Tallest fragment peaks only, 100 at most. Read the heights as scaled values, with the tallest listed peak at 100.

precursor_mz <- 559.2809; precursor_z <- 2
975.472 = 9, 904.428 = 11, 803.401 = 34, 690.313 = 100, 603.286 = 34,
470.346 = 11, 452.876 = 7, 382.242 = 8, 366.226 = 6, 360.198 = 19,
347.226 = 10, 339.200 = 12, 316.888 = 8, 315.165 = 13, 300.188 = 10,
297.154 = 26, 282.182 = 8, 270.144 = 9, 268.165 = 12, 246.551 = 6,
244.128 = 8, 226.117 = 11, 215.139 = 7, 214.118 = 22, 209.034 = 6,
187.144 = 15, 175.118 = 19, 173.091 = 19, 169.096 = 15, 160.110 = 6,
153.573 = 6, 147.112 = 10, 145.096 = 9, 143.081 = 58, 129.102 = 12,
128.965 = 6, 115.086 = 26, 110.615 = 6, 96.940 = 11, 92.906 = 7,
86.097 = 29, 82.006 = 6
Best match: AAATLSGGEGQR - confident, 99%
Mods: none; Formula: C44H76N16O18; Calculated mass: 1116.5523 Da; Intensity explained: 69%; Bond coverage: 7 of 11; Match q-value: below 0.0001; Protein match: UvrABC system protein A (uvrA, A0A0K2G7P1)
Fragment matches: y1 +R (175.118), y3 +GQ (360.198), y6 +GGE (603.286), y7 +S (690.313), y8 +L (803.401), y10 +AT (975.472), b2 +AA (143.081), b3 +A (214.118), b4 +T (315.165), b4-H2O (297.154), a2 (115.086), AT-CO internal (145.096), AT internal (173.091), TL-CO internal (187.144), TL internal (215.139), AAT-H2O internal (226.117), AAT internal (244.128), imm(L/I) (86.097)

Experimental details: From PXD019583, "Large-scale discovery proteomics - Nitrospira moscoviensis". Organism of origin: Nitrospira moscoviensis. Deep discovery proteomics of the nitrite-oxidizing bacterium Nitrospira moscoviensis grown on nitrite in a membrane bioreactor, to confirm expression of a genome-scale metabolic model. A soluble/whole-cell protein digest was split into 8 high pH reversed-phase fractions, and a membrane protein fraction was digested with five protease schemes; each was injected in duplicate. Sample details: run type: fraction series; strain: M-1; genome: NZ_CP011801.1; material: cells; medium: NOB mineral salts medium with nitrite; setting: membrane bioreactor, steady state; extract: soluble protein fraction, high pH reversed-phase fractionated; fraction: high pH fraction 8. The enzyme used for digestion was trypsin. Instrument of acquisition: Q Exactive.